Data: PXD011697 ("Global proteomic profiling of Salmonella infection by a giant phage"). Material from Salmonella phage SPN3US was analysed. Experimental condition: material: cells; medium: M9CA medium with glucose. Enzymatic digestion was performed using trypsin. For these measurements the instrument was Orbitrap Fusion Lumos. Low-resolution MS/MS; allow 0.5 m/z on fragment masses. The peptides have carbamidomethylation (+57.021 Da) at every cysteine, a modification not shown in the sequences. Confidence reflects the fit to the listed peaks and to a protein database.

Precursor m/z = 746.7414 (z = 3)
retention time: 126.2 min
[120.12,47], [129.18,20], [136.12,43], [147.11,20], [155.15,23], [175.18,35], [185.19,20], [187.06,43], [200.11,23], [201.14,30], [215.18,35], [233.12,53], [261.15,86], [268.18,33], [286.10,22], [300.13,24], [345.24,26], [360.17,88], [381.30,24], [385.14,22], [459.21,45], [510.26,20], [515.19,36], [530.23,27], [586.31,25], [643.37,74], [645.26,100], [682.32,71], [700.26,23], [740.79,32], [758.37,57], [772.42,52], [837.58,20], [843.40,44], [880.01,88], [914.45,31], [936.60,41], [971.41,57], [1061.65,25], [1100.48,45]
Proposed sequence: [Delta:H(2)C(2)]-SFVVADIPGLIEGAAEGAGLGIR (85%)
Precursor error: -1.4 ppm
Explained intensity: 57%
Stretches of unproven order: S1-F2, P8-I11, G19-L20, G21-I22
Fragment assignments: {"b(6)": 645.26, "b(3)": 360.17, "b(2)": 261.15, "y(7)": 643.37, "b(7)": 758.37, "y(11)": 971.41, "a(2)": 233.12, "y(8)": 772.42, "Imm-F": 120.12, "b(4)": 459.21, "y(12)": 1100.48, "y(9)": 843.40, "y(5)": 515.19, "y(1)": 175.18, "y(10)": 914.45, "b(5)": 530.23, "y(3)": 345.24, "y(6)": 586.31}